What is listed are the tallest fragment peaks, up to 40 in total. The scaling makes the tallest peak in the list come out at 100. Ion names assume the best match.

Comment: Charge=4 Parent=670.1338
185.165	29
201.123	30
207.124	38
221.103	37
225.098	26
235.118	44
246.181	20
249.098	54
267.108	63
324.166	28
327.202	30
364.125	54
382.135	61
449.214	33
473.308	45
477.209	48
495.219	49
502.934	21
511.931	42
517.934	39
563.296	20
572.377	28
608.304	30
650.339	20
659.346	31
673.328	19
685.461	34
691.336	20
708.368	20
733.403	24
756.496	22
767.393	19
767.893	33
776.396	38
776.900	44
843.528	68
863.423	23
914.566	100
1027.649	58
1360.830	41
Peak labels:
m/z 914.566: y9
m/z 843.528: y8
m/z 267.108: b2
m/z 382.135: b3
m/z 1027.649: y10
m/z 249.098: b2-H2O
m/z 364.125: b3-H2O
m/z 495.219: b4
m/z 477.209: b4-H2O
m/z 473.308: y4
m/z 776.900: b14 2+ isotope
m/z 235.118: internal PH
m/z 1360.830: y13
m/z 517.934: b14 3+
m/z 207.124: internal PH-CO
m/z 776.396: b14 2+
m/z 685.461: y6
m/z 767.893: b14-H2O 2+ isotope
m/z 659.346: b12 2+
m/z 327.202: internal LVN
m/z 201.123: internal IS
m/z 608.304: b5
m/z 572.377: y5
m/z 324.166: internal SHV
m/z 225.098: internal SH
m/z 863.423: b8-H2O
m/z 756.496: y7
m/z 691.336: b6-H2O
m/z 246.181: y2
m/z 650.339: b12-H2O 2+
m/z 767.393: b14-H2O 2+
Putative peptide: EHDIITATISHVPHVIASALVNLVK
Match confidence: 0.99
Other candidates: none in contention
Modified residues: none
Chemical formula: C121H201N33O35
Calculated mass: 2676.4963 Da
Share of listed intensity explained: 84%
Bonds covered: 14 of 24
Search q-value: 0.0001
Protein: Prephenate dehydrogenase (Cthe_1796, A3DGD8)
Order taken from the database: E1-H2, T6-V12, P13-H14, N22-L23, V24-K25

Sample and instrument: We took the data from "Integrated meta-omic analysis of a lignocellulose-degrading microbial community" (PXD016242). The sample: organism: SEM1b microbial consortium (Ruminiclostridium thermocellum, Coprothermobacter proteolyticus, Methanothermobacter thermautotrophicus and others); material: cells from culture; medium: spruce cellulose medium; time: 13 h. Digestion protease: trypsin. Instrument and fragmentation method: Q Exactive, HCD.